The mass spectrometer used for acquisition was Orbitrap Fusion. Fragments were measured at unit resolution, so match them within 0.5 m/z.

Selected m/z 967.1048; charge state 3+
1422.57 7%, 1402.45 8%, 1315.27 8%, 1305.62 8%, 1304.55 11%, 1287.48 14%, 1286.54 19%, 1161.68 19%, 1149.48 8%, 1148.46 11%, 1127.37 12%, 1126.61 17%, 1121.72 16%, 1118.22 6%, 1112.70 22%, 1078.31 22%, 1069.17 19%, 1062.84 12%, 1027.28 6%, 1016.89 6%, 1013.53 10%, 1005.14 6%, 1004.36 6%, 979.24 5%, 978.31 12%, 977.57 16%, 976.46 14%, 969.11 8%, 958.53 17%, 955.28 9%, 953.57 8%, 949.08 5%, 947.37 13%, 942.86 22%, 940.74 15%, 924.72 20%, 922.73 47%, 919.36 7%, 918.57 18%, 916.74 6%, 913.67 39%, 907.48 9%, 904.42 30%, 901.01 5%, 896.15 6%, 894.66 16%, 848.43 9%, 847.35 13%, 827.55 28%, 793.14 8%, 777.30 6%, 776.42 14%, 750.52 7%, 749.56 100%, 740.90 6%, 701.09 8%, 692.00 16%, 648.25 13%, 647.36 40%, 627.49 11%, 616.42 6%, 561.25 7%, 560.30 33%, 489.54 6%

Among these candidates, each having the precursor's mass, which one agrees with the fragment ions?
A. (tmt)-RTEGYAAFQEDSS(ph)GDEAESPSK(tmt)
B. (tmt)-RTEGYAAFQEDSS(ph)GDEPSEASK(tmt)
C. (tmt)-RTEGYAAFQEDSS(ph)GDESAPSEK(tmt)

A. A count of matched b and y ions gives 20 for A, 16 for B and 15 for C.

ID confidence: 0.85
Close rivals: (tmt)-RTEGYAAFQEDS(ph)SGDEAESPSK(tmt), 0.15
Labelled peaks under the best match: 560.30: y3; 647.36: y4; 776.42: y5; 847.35: y6; 976.46: y7; 1148.46: y9; 1402.45: y11; 616.42: b3; 907.48: b6; 627.49: b9²⁺; 692.00: b10²⁺; 749.56: b11²⁺; 793.14: b12²⁺; 1062.84: b17²⁺; 958.53: y7-H2O; 1304.55: y11-H3PO4; 827.55: b13-H3PO4²⁺; 913.67: b15-H3PO4²⁺; 1013.53: b17-H3PO4²⁺; 1078.31: b18-H3PO4²⁺; 1121.72: b19-H3PO4²⁺; 1161.68: b19-H2O²⁺; 978.31: b7 or b16-H3PO4²⁺; 561.25: y3 iso1; 648.25: y4 iso1; 777.30: y5 iso1; 848.43: y6 iso1; 1149.48: y9 iso1; 1305.62: y11-H3PO4 iso1